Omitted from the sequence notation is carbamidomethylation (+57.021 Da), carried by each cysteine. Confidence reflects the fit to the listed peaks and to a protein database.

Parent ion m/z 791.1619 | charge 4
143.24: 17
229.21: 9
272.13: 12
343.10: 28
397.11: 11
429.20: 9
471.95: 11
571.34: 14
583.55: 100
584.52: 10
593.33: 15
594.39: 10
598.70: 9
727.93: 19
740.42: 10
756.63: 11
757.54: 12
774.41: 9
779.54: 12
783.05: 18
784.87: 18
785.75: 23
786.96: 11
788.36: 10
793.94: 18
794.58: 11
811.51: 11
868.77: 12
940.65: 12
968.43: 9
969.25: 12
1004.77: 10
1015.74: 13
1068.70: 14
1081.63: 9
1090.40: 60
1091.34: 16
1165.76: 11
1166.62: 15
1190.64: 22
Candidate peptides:
#1 AAEAVEIVSIGDAAEIRDSVPGAEFAPHLAR (0.90)
Modified residues: none; Molecular formula: C138H221N39O46; Monoisotopic mass: 3160.6153 Da; Error: +1.0 ppm; Cleavages seen: 12 of 30; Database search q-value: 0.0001; Precursor neutral mass: 3160.618 Da; Order not fixed by the main ion series: V5-E6, I7-V8, S9-I10, G11-A13, A14-E15, I16-V20, G22-E24, F25-A26, P27-R31
Fragment matches:
593.33: y5+
811.51: y7+
1068.70: y10+
1165.76: y11+
583.55: y11++
868.77: y16++
968.43: y18++
1090.40: y21++
793.94: y23+++
143.24: b2+
272.13: b3+
343.10: b4+
571.34: b6+
229.21: y2-NH3+
794.58: y7-NH3+

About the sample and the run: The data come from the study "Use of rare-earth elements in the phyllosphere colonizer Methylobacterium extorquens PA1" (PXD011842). This one is from Methylorubrum extorquens PA1. The sample: strain: PA1; material: bacterial cells; setting: in planta (Arabidopsis thaliana phyllosphere). Peptides were produced with trypsin as the protease. MS instrument: Orbitrap Fusion | fragmentation: HCD. Low-resolution MS/MS; allow 0.5 m/z on fragment masses.